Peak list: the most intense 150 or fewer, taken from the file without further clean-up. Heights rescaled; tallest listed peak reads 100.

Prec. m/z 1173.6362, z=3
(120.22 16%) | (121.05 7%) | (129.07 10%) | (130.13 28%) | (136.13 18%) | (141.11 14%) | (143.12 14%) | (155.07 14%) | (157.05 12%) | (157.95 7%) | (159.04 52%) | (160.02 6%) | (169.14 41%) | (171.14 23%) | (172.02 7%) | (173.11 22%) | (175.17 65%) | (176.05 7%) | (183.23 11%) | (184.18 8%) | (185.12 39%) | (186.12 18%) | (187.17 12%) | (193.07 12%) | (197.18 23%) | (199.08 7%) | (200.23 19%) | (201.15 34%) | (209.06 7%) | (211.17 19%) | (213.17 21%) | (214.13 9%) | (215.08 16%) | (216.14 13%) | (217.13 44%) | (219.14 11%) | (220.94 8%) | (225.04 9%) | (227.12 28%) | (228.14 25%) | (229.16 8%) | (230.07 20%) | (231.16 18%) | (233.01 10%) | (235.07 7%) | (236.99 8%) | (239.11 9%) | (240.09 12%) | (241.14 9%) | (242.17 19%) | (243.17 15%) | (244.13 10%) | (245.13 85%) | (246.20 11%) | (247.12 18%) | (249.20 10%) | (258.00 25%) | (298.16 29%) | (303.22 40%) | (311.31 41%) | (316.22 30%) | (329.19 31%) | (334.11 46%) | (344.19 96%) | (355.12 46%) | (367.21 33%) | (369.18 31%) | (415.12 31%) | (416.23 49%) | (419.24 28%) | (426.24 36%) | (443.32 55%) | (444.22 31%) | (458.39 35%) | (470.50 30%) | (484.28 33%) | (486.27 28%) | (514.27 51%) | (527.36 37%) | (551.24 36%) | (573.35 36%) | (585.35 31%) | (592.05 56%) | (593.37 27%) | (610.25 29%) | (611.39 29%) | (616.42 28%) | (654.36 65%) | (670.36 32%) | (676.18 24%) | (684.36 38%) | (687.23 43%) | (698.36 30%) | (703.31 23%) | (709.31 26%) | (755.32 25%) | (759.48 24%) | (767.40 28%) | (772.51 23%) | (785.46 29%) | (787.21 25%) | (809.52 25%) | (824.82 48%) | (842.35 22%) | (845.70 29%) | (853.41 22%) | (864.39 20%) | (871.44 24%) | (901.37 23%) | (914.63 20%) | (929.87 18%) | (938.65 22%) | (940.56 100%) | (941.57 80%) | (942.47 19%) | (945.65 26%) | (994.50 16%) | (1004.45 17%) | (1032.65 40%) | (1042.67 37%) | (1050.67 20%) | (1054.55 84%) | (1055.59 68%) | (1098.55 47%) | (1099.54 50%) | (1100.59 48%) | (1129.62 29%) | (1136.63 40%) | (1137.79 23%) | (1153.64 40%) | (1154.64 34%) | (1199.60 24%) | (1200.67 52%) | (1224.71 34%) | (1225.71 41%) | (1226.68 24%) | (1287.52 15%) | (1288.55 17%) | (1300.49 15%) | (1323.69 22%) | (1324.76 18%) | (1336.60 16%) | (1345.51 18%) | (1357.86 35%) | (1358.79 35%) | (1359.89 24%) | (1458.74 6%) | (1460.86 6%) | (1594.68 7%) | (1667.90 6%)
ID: DFVGVLRYQGPQALGMPELHKLTPALGVLQDR (0.90)
Formula: C159H256N44O44S
Precursor mass error: -0.0 ppm
Matched intensity: 14%
Bonds covered: 6 of 31
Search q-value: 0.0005
From protein: Phosphogluconate dehydratase (edd, A0QP89)
Position in protein: 472-503
Precursor neutral mass: 3517.887 Da
Order taken from the database: D1-G4, V5-K21, T23-P24, A25-L26, G27-D31
Peaks accounted for: 344.19 b3-H2O or y6(2+), 245.13 b2-H2O, 175.17 y1, 592.05 y11(2+), 334.11 a3, 687.23 y6, 1225.71 b22(2+), 419.24 b4, 871.44 y8, 853.41 y8-H2O, 136.13 immonium Y, 120.22 immonium F, 157.05 y1-H2O, 235.07 a2

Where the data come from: The sample analysed here came from Mycolicibacterium smegmatis. Recorded for this sample: material: whole cells; medium: Middlebrook 7H9; time: mid-exponential phase (OD600 0.8); genotype: wild type. Proteins were subjected to digestion with trypsin. Run on Orbitrap Fusion. Fragment masses are of low resolution, good to about 0.5 m/z.